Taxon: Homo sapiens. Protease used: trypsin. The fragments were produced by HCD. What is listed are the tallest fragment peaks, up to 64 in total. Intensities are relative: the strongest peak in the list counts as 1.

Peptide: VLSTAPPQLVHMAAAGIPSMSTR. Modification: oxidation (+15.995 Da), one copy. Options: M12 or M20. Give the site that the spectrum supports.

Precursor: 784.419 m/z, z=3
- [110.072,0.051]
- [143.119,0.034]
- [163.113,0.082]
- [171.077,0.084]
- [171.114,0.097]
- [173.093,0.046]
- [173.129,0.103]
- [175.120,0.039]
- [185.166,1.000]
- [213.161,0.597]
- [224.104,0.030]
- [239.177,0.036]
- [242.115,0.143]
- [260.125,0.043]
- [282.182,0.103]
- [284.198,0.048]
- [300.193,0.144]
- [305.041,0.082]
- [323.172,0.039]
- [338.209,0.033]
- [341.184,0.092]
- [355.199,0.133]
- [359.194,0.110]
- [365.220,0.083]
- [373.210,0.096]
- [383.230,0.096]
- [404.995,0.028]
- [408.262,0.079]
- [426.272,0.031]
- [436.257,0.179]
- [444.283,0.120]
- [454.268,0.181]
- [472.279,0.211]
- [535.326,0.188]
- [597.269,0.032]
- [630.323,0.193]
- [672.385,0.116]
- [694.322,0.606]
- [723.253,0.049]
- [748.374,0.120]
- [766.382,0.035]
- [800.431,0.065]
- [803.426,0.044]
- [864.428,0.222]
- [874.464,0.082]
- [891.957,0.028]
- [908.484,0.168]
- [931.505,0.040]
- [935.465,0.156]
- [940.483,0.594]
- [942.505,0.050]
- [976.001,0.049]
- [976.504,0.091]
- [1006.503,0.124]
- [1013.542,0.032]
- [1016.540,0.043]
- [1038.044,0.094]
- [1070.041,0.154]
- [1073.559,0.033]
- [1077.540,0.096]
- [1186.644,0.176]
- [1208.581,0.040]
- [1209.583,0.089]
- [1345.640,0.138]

The modification resides on M20; written in full, VLSTAPPQLVHMAAAGIPSM[Oxidation]STR. y6 at 694.322, y8 at 864.428 and y9 at 935.465 will fit M20 but will not fit M12.

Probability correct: 99%
Peak assignments:
- a2, 185.166
- y6, 694.322
- b2, 213.161
- y18²⁺, 940.483
- y8, 864.428
- b5, 472.279
- y6-CH4SO, 630.323
- PPQLV internal, 535.326
- b5-H2O, 454.268
- PPQL internal, 436.257
- y18-CH4SO²⁺, 908.484
- y9, 935.465
- y21²⁺, 1070.041
- b3, 300.193
- STA-H2O internal, 242.115
- y13, 1345.640
- GIPS internal, 355.199
- y10, 1006.503
- a5, 444.283
- PPQLVH internal, 672.385
- b3-H2O, 282.182
- GI internal, 171.114
- LSTA internal, 373.210
- b4-H2O, 383.230
- y11, 1077.540
- y21-CH4SO²⁺, 1038.044
- y19²⁺ iso1, 976.504
- y8-CH4SO, 800.431
- immonium H, 110.072
- y10-CH4SO, 942.505
- y19²⁺, 976.001
- TA internal, 173.093
- STA internal, 260.125
- y12, 1208.581
- PPQ internal, 323.172
- y1, 175.120
- GI-CO internal, 143.119
- y5, 597.269
- y11-CH4SO, 1013.542
- y17²⁺, 891.957